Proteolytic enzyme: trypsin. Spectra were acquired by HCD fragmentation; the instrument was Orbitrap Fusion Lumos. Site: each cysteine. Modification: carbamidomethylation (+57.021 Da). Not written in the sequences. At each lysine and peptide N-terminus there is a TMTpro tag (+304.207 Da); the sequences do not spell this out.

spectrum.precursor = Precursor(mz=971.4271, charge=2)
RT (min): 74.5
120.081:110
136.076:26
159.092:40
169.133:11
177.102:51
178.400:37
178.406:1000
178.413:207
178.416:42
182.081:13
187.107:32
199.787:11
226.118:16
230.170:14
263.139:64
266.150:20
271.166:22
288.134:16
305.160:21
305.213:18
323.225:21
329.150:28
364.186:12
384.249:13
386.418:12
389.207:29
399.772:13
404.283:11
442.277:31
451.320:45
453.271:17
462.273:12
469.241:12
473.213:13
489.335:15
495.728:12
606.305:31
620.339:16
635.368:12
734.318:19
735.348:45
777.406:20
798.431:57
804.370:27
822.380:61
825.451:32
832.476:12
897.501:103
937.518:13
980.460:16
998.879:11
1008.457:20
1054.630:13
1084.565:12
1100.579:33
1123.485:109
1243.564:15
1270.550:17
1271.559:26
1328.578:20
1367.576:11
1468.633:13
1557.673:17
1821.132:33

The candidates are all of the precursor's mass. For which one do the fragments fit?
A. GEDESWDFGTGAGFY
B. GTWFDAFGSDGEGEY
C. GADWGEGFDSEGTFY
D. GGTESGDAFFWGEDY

Choice A (GEDESWDFGTGAGFY). Per candidate, the matched b and y ions number 8 for A, 1 for B, 2 for C and 1 for D.

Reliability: near certain
Marked peaks: 120.081 (imm. F) | 136.076 (imm. Y) | 159.092 (imm. W) | 182.081 (y1) | 305.213 (intact tag) | 329.150 (y2) | 606.305 (b3) | 735.348 (b4) | 804.370 (b5-H2O) | 822.380 (b5) | 980.460 (a6) | 1008.457 (b6) | 1123.485 (b7) | 1270.550 (b8) | 1271.559 (b8 13C)